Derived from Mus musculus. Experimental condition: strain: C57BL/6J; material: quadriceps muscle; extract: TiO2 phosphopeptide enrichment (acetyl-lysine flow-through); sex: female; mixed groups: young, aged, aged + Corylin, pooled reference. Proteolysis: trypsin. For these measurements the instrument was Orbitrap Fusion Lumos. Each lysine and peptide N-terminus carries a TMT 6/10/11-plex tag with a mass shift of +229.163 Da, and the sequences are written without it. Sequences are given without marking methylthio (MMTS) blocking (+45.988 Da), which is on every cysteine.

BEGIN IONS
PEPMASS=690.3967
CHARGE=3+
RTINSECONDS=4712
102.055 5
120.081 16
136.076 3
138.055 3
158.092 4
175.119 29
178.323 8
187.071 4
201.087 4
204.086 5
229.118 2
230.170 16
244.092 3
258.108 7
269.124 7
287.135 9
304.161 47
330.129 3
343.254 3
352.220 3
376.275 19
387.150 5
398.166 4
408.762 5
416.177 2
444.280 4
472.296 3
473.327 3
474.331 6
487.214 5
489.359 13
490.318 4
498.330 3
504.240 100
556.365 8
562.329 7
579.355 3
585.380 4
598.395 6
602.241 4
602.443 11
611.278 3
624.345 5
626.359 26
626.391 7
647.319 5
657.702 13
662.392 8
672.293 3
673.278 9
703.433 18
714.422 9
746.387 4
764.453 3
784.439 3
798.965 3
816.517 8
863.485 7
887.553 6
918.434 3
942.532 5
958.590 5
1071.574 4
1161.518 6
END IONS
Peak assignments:
376.28  y1
489.36  y2
602.44  y3
863.49  y13^2+
556.37  b4
703.43  b5
816.52  b6
887.55  b7
958.59  b8
102.06  immonium E
120.08  immonium F
230.17  cleaved tag
Leading candidate: GGVLFIAANES(ph)VLLK (confident)
Formula: C87[13C]8H160N19[15N]2O27P | Precursor error: -2.7 ppm | Backbone bonds with an ion: 9 of 14 | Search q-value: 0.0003 | From protein: Mannose-6-phosphate isomerase (Mpi, Q924M7) | Residues: 393-407 | Species: Mus musculus | Neutral mass: 2068.168 Da | Stretches of unproven order: G1-G2, V3-L4, N9-V12